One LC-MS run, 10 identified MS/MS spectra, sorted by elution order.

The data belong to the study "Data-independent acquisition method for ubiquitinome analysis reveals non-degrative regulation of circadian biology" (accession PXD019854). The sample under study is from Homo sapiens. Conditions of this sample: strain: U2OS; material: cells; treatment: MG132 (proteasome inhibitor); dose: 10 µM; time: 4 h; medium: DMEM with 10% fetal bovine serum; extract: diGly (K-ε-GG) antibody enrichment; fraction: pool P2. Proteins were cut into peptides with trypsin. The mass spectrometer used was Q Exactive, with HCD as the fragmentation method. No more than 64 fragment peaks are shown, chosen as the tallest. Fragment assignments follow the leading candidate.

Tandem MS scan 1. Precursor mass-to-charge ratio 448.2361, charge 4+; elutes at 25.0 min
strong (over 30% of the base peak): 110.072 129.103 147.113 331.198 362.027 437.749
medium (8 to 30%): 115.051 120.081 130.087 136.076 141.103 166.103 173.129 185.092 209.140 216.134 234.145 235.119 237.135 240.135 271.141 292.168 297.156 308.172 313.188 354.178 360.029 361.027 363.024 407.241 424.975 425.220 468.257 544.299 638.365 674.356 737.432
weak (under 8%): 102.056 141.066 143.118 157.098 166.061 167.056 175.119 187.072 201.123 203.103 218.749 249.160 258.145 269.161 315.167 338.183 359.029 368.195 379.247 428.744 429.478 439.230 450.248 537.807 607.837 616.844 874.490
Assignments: 147.113 y(1) +K, 234.145 y(2) +S, 331.198 y(3) +P, 166.103 y(3)++, 468.257 y(4) +H, 638.365 y(6) +GI, 737.432 y(7) +V, 874.490 y(8) +H, 437.749 y(8)++, 292.168 y(8)+++, 537.807 y(10)++ +TV, 616.844 y(12)++ +GT, 674.356 y(13)++ +N(deam), 129.103 y(1)-H2O, 130.087 y(1)-NH3, 216.134 y(2)-H2O, 313.188 y(3)-H2O, 157.098 y(3)-H2O++, 450.248 y(4)-H2O, 428.744 y(8)-H2O++, 607.837 y(12)-H2O++, 354.178 b(2)-H2O, 102.056 a(1), 173.129 internal TV-CO, 185.092 internal PS, 187.072 internal AN(deam), 201.123 internal TV, 203.103 internal TT, 209.140 internal VH-CO, 235.119 internal HP, 237.135 internal VH, 308.172 internal GIH, 338.183 internal TVH, 407.241 internal HVGI, 439.230 internal TTVH, 110.072 H immonium
Proposed sequence: EK(gg)AN(deam)GTTVHVGIHPSK
Est. probability: 0.90
Other contenders: none
Backbone bonds with an ion: 10 of 15

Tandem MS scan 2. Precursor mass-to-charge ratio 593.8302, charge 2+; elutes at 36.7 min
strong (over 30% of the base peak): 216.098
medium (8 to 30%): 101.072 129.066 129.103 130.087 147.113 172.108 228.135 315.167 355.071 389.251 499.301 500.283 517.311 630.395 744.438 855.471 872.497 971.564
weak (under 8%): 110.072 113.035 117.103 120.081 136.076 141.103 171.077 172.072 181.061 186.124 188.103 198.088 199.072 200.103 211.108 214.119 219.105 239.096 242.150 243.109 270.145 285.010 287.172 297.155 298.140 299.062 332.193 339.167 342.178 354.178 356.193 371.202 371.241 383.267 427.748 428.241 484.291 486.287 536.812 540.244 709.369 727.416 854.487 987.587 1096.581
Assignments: 147.113 y(1) +K, 389.251 y(2) +K(gg), 517.311 y(3) +Q, 630.395 y(4) +L, 744.438 y(5) +N, 872.497 y(6) +Q, 971.564 y(7) +V, 486.287 y(7)++, 216.098 b(2) +TN, 315.167 b(3) +V, 129.103 y(1)-H2O, 130.087 y(1)-NH3, 371.241 y(2)-H2O, 499.301 y(3)-H2O, 500.283 y(3)-NH3, 727.416 y(5)-NH3, 855.471 y(6)-NH3, 428.241 y(6)-NH3++, 198.088 b(2)-H2O, 199.072 b(2)-NH3, 297.155 b(3)-H2O, 298.140 b(3)-NH3, 540.244 b(5)-NH3, 188.103 a(2), 287.172 a(3), 186.124 internal NV-CO, 214.119 internal NV, 228.135 internal VQ, 242.150 internal LQ, 243.109 internal QN, 342.178 internal NVQ, 356.193 internal QNL, 371.202 internal QK(gg), 484.291 internal LQK(gg), 101.072 Q immonium
Proposed sequence: TNVQNLQK(gg)K
Est. probability: 0.99
Other contenders: none
Backbone bonds with an ion: 7 of 8
Protein's organism: Homo sapiens

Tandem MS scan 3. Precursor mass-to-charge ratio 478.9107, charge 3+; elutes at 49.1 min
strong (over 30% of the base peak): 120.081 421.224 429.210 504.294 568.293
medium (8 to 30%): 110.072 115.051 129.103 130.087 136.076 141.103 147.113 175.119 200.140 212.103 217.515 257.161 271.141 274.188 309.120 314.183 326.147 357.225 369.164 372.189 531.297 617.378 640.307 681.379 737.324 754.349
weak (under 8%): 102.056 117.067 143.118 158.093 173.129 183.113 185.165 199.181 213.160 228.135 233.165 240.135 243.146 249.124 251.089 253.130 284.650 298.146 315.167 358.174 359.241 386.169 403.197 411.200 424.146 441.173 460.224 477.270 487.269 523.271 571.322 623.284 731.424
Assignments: 175.119 y(1) +R, 274.188 y(2) +V, 421.224 y(3) +M(ox), 568.293 y(4) +F, 284.650 y(4)++, 681.379 y(5) +L, 314.183 b(2) +AK(gg), 429.210 b(3) +D, 640.307 b(5) +PN, 754.349 b(6) +N, 158.093 y(1)-NH3, 257.161 y(2)-NH3, 357.225 y(3)-CH4SO, 504.294 y(4)-CH4SO, 617.378 y(5)-CH4SO, 731.424 y(6)-CH4SO, 411.200 b(3)-H2O, 623.284 b(5)-NH3, 737.324 b(6)-NH3, 369.164 b(6)-NH3++, 200.140 internal NL-CO, 212.103 internal PN, 228.135 internal NL, 326.147 internal PNN, 358.174 internal K(gg)D, 441.173 internal DPNN, 120.081 F immonium
Proposed sequence: AK(gg)DPNNLFM(ox)VR
Est. probability: 0.99
Other contenders: none
Backbone bonds with an ion: 8 of 10
Protein's organism: Homo sapiens

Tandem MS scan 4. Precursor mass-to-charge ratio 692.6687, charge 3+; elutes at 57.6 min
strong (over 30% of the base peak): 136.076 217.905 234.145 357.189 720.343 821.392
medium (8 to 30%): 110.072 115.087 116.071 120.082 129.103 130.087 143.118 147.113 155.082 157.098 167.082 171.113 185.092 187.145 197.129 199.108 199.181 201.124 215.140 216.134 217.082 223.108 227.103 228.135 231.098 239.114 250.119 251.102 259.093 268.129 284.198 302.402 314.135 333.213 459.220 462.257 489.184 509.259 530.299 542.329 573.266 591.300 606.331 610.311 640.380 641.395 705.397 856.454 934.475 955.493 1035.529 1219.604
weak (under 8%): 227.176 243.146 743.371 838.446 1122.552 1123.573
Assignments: 147.113 y(1) +K, 606.331 y(5), 705.397 y(6) +V, 955.493 y(8) +SY, 591.300 y(10)++ +PE, 357.189 b(2) +NK(gg), 573.266 b(4) +TD, 129.103 y(1)-H2O, 130.087 y(1)-NH3, 542.329 y(5)-CH4SO, 641.395 y(6)-CH4SO, 136.076 Y immonium
Proposed sequence: NK(gg)TDYTGPESYVAQM(ox)IK selected as M+1
Est. probability: 0.85
Other contenders: none
Backbone bonds with an ion: 7 of 16
Protein's organism: Homo sapiens

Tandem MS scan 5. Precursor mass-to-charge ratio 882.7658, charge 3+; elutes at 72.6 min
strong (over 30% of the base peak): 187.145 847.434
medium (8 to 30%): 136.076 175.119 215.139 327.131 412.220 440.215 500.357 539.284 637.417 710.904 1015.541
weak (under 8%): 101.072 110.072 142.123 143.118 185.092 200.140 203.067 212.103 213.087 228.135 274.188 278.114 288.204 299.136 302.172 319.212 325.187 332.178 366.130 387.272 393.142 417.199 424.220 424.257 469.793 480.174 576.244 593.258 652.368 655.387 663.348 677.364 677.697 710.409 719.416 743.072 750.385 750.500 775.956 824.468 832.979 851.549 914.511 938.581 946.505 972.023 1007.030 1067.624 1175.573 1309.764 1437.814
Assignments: 175.119 y(1) +R, 274.188 y(2) +V, 663.348 y(5) +PYE, 332.178 y(5)++, 750.385 y(6) +S, 847.434 y(7) +P, 424.220 y(7)++, 946.505 y(8) +V, 1175.573 y(10) +ND, 213.087 b(2) +DP, 327.131 b(3) +N, 440.215 b(4) +I, 539.284 b(5) +V, 652.368 b(6) +I, 185.092 a(2), 299.136 a(3), 412.220 a(4), 325.187 internal PNI, 424.257 internal PNIV, 576.244 internal AK(gg)M(ox)D, 136.076 Y immonium
Proposed sequence: DPNIVIAK(gg)M(ox)DATANDVPSPYEVR selected as M+1
Est. probability: 0.90
Other contenders: DPNIVIAK(gg)M(ox)DATAN(deam)DVPSPYEVR, 0.10
Either deamidation, or the instrument picked a heavier isotope.
Backbone bonds with an ion: 12 of 22
Protein's organism: Homo sapiens

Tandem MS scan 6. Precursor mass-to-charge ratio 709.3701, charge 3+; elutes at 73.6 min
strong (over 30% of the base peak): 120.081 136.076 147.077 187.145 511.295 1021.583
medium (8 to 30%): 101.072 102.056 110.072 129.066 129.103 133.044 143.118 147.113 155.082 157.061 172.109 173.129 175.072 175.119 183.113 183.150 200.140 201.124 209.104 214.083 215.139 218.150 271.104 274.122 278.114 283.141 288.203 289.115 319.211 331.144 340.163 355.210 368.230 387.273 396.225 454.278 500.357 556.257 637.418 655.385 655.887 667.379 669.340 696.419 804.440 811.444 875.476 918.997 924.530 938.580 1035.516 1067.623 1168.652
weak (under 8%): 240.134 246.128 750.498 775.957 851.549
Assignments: 147.113 y(1) +K, 218.150 y(2) +A, 355.210 y(3) +H, 454.278 y(4) +V, 696.419 y(5) +K(gg), 811.444 y(6) +D, 924.530 y(7) +L, 1021.583 y(8) +P, 511.295 y(8)++, 1168.652 y(9) +F, 918.997 y(16)++, 175.072 b(2) +SS, 289.115 b(4) +GG, 129.103 y(1)-H2O, 200.140 y(2)-H2O, 201.124 y(2)-NH3, 157.061 b(2)-H2O, 214.083 b(3)-H2O, 271.104 b(4)-H2O, 147.077 a(2), 101.072 internal GA-CO, 129.066 internal GA, 155.082 internal GP, 209.104 internal HA, 246.128 internal LC(cam)-CO, 274.122 internal LC(cam), 283.141 internal GPGA, 331.144 internal GLC(cam), 396.225 internal PGAGL, 556.257 internal PGAGLC(cam), 667.379 internal PLDK(gg)V, 804.440 internal PLDK(gg)VH, 110.072 H immonium, 120.081 F immonium, 133.044 C(cam) immonium
Proposed sequence: SSGGPGAGLC(cam)LFPLDK(gg)VHAK selected as M+1
Est. probability: 0.99
Other contenders: none
Backbone bonds with an ion: 11 of 19
Protein's organism: Homo sapiens

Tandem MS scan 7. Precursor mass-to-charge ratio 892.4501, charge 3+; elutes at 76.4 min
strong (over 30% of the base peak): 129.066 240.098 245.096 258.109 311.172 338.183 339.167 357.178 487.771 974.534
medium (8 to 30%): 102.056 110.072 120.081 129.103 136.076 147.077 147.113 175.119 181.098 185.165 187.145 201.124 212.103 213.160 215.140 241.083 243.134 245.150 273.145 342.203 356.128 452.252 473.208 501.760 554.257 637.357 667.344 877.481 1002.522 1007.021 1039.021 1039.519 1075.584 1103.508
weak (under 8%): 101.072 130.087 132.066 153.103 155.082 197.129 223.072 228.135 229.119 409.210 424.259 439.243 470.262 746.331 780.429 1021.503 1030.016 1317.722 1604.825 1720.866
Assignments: 175.119 y(1) +R, 338.183 y(2) +Y, 554.257 y(4) +TD, 667.344 y(5) +I, 780.429 y(6) +L, 877.481 y(7) +P, 439.243 y(7)++, 974.534 y(8) +P, 487.771 y(8)++, 1075.584 y(9) +T, 1317.722 y(10) +K(gg), 1604.825 y(13) +GTE, 1039.021 y(17)++, 258.109 b(2) +EQ, 357.178 b(3) +V, 470.262 b(4) +L, 1007.021 y(17)-CH4SO++, 1030.016 y(17)-H2O++, 240.098 b(2)-H2O, 241.083 b(2)-NH3, 339.167 b(3)-H2O, 452.252 b(4)-H2O, 102.056 a(1), 185.165 internal VL-CO, 187.145 internal IT-CO, 197.129 internal IT-H2O, 201.124 internal LN(deam)-CO, 213.160 internal VL, 215.140 internal IT, 228.135 internal QV, 229.119 internal LN(deam), 243.134 internal LE, 245.096 internal PM(ox), 342.203 internal VLE, 473.208 internal PM(ox)LN(deam), 637.357 internal PPLITD, 101.072 Q immonium, 136.076 Y immonium, 1039.519 y(17)++ isotope
Proposed sequence: EQVLEPM(ox)LN(deam)GTEK(gg)TPPLITDYR
Est. probability: 0.90
Other contenders: none
Backbone bonds with an ion: 14 of 21
Protein's organism: Homo sapiens

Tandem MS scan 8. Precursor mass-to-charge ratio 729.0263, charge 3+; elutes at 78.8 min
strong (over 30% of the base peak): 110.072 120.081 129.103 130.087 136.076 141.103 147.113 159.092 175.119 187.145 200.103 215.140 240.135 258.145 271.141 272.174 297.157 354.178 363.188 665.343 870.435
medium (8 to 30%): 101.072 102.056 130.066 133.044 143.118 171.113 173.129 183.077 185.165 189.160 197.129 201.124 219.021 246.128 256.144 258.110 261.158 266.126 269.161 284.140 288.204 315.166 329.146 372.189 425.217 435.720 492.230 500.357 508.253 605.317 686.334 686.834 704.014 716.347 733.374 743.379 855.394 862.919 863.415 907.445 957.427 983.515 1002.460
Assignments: 147.113 y(1) +K, 363.188 y(3) +SE, 492.230 y(4) +E, 605.317 y(5) +L, 733.374 y(6) +Q, 870.435 y(7) +H, 435.720 y(7)++, 983.515 y(8) +I, 686.334 y(11)++ +SDW, 372.189 b(2) +EK(gg), 129.103 y(1)-H2O, 130.087 y(1)-NH3, 258.145 y(2)-H2O, 716.347 y(6)-NH3, 862.919 y(14)-NH3++, 354.178 b(2)-H2O, 425.217 b(3)-H2O, 102.056 a(1), 329.146 internal AQE, 508.253 internal HQLE, 101.072 Q immonium, 110.072 H immonium, 159.092 W immonium, 686.834 y(11)++ isotope, 863.415 y(14)-NH3++ isotope
Proposed sequence: EK(gg)AQELSDWIHQLESEK selected as M+1
Est. probability: 0.99
Other contenders: none
Backbone bonds with an ion: 9 of 16
Protein's organism: Homo sapiens

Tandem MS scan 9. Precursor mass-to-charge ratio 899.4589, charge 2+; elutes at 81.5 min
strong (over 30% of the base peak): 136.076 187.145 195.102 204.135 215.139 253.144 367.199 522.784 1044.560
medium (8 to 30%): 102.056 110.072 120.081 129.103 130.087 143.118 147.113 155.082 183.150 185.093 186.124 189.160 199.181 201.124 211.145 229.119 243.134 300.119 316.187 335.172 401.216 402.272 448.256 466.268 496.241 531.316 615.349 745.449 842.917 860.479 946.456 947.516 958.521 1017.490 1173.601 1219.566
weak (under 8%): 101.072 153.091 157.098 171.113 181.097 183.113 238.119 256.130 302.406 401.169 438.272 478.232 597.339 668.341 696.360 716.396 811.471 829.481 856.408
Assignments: 147.113 y(1) +K, 204.135 y(2) +G, 367.199 y(3) +Y, 496.241 y(4) +E, 696.360 y(6) +SL, 946.456 y(8) +SY, 1017.490 y(9) +A, 1219.566 y(10) +W(ox), 842.917 y(15)++, 211.145 b(2) +LP, 466.268 b(5) +GPT, 129.103 y(1)-H2O, 130.087 y(1)-NH3, 186.124 y(2)-H2O, 478.232 y(4)-H2O, 448.256 b(5)-H2O, 183.150 a(2), 438.272 a(5), 238.119 internal GPT-H2O, 256.130 internal GPT, 668.341 internal PGPTLW(ox), 102.056 E immonium, 136.076 Y immonium
Proposed sequence: LPGPTLW(ox)ASYSLEYGK
Est. probability: 0.90
Other contenders: none
Backbone bonds with an ion: 11 of 15
Protein's organism: Homo sapiens

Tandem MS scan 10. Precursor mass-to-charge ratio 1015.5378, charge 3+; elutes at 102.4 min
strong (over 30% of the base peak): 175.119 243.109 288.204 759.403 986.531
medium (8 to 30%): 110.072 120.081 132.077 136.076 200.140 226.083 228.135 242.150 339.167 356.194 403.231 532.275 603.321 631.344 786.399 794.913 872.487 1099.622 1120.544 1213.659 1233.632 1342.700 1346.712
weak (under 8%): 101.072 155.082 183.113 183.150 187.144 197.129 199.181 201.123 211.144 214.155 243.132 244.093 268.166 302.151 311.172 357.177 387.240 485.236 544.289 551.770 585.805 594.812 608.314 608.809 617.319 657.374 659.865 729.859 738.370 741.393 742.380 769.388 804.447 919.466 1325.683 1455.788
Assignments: 175.119 y(1) +R, 288.204 y(2) +I, 403.231 y(3) +D, 532.275 y(4) +E, 631.344 y(5) +V, 759.403 y(6) +Q, 872.487 y(7) +I, 986.531 y(8) +N, 1099.622 y(9) +L, 1213.659 y(10) +N, 1342.700 y(11) +E, 1455.788 y(12) +I, 211.144 b(2) +IP, 268.166 b(3) +G, 657.374 b(5) +FK(gg), 804.447 b(6) +F, 919.466 b(7) +D, 1120.544 b(9) +NS, 1233.632 b(10) +L, 617.319 b(10)++, 1346.712 b(11) +I, 794.913 b(13)++ +NQ, 741.393 y(6)-H2O, 742.380 y(6)-NH3, 1325.683 y(11)-NH3, 551.770 b(9)-H2O++, 608.314 b(10)-H2O++, 608.809 b(10)-NH3++, 786.399 b(13)-NH3++, 183.150 a(2), 155.082 internal PG, 183.113 internal SL-H2O, 200.140 internal IN-CO, 201.123 internal SL, 214.155 internal QI-CO, 226.083 internal EN-H2O, 228.135 internal IN, 242.150 internal QI, 243.109 internal NQ, 244.093 internal EN, 302.151 internal PGF, 339.167 internal IEN-H2O, 356.194 internal INQ, 357.177 internal IEN, 485.236 internal NQIE, 544.289 internal PGFK(gg), 101.072 Q immonium, 120.081 F immonium
Proposed sequence: IPGFK(gg)FDNSLINQIENLNIQVEDIR selected as M+1
Est. probability: 0.99
Other contenders: none
Backbone bonds with an ion: 20 of 24
Protein's organism: Homo sapiens